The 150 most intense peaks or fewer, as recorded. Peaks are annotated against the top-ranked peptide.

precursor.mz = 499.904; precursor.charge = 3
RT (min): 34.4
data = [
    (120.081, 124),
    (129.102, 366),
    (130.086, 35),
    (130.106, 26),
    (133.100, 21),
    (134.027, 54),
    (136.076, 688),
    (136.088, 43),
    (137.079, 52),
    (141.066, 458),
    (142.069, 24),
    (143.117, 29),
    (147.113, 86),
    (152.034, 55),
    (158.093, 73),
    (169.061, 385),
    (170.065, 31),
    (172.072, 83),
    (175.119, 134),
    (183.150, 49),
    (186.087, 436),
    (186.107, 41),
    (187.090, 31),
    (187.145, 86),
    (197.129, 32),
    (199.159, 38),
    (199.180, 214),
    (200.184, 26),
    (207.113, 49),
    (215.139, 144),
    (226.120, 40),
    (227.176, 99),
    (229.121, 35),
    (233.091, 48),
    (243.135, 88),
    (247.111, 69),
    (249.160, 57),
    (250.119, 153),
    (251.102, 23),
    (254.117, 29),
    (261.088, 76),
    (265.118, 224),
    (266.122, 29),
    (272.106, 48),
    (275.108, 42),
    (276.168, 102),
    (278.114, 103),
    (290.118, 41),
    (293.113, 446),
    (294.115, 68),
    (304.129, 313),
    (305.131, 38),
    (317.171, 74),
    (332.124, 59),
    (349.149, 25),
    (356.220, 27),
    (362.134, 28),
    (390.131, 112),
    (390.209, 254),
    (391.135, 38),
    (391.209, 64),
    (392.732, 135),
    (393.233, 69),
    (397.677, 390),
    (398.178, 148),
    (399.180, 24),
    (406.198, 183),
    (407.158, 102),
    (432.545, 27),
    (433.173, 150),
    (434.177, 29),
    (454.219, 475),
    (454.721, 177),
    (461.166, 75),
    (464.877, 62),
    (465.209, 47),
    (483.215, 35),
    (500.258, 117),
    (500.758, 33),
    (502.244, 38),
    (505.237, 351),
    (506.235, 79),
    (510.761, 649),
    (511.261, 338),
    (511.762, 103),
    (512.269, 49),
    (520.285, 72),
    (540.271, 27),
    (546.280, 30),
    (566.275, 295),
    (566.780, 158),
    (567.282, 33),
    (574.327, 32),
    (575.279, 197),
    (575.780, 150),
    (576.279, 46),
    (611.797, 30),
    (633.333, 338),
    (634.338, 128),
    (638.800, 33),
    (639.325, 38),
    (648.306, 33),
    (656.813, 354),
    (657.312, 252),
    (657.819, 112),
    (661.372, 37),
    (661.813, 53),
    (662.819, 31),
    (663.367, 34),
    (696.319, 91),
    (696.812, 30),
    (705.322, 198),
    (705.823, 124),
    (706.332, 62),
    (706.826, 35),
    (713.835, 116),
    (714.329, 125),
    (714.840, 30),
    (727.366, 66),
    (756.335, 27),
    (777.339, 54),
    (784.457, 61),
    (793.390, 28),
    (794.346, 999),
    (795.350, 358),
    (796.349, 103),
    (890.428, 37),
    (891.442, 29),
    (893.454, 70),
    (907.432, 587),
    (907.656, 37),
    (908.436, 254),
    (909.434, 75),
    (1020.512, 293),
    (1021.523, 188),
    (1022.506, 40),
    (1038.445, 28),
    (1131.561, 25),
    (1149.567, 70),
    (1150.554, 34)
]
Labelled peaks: no ion series assigned
Shortlist: unidentified
Measured neutral mass: 1496.690 Da

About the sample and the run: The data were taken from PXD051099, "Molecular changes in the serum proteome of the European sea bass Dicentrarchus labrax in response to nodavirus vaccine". The material is from Dicentrarchus labrax. The sample: material: blood serum. Digestion was done with trypsin. Instrument = Orbitrap Exploris 480.